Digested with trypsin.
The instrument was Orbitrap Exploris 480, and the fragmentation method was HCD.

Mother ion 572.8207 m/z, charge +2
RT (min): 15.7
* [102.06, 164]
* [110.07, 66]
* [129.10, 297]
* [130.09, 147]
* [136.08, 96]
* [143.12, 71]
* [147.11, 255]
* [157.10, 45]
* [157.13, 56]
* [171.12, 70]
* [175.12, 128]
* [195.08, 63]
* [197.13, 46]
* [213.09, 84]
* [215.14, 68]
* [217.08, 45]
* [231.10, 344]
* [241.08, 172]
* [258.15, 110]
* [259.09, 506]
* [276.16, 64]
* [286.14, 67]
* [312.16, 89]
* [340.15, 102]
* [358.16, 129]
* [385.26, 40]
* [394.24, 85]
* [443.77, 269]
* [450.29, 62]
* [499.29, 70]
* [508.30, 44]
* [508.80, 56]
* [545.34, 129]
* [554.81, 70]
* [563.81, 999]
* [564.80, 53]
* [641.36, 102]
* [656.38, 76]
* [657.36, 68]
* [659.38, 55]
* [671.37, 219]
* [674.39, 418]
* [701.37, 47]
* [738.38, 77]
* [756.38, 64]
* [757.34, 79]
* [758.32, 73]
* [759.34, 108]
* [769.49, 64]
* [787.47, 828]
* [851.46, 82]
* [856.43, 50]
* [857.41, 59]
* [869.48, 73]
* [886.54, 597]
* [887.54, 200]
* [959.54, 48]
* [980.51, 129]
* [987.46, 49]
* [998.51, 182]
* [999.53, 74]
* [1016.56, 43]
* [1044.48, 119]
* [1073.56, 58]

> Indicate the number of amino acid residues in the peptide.
Its length is 9 residues.

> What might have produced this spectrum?
EEVLERIEK
Assignment confidence: near certain
Other candidates: -

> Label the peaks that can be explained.
* 563.81 = p-H2O^2+
* 787.47 = y6
* 886.54 = y7
* 259.09 = b2
* 674.39 = y5
* 231.10 = a2
* 129.10 = y1-H2O
* 443.77 = y7^2+
* 147.11 = y1
* 998.51 = b8
* 241.08 = b2-H2O
* 102.06 = a1
* 130.09 = y1-NH3
* 980.51 = b8-H2O
* 358.16 = b3
* 545.34 = y4
* 258.15 = y2-H2O
* 340.15 = b3-H2O
* 394.24 = y6^2+
* 851.46 = b7-H2O
* 738.38 = b6-H2O
* 656.38 = y5-H2O
* 869.48 = b7
* 499.29 = y8-H2O^2+
* 657.36 = y5-NH3
* 756.38 = b6
* 276.16 = y2
* 508.30 = y8^2+